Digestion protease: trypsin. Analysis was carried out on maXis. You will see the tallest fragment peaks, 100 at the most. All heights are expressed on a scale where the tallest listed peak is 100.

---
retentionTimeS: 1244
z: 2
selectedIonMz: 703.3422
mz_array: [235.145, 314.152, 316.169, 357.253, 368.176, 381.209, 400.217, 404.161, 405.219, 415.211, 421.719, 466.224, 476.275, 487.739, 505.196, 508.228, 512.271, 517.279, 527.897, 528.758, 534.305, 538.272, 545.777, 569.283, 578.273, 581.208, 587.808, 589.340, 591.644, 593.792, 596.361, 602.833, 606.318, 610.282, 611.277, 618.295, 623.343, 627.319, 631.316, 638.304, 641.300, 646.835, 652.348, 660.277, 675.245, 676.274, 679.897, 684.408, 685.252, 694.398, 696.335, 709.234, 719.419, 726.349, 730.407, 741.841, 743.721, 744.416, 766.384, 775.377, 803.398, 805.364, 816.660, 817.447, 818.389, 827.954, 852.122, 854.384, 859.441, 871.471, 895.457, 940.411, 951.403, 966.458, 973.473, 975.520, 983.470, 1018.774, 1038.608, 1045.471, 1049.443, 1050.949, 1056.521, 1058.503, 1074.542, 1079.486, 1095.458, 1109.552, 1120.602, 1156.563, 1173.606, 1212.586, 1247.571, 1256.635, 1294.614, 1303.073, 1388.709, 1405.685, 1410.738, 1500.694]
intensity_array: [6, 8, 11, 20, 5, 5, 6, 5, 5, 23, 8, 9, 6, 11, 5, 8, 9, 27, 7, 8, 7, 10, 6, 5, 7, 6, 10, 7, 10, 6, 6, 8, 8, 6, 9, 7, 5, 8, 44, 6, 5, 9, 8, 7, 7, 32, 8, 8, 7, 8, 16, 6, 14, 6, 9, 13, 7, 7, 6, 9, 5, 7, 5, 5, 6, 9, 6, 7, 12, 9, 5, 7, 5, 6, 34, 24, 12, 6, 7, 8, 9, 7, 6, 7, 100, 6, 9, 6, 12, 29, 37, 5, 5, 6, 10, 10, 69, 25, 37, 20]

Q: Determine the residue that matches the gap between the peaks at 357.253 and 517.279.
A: Subtraction gives 160.026, which matches the residue mass of cysteine (C) with carbamidomethylation (160.031).

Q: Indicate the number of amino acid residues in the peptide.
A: 12 residues.

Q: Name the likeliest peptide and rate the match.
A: MTVTDQVNC(cam)PKL (0.99)

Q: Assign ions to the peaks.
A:
314.152 b3-H2O
357.253 y3
415.211 b4-H2O
517.279 y4
528.758 y9-H2O(2+)
631.316 y5
730.407 y6
775.377 b7
973.473 y8
1049.443 b9
1056.521 y9-H2O
1074.542 y9
1156.563 y10-NH3
1173.606 y10
1256.635 y11-H2O
1405.685 prec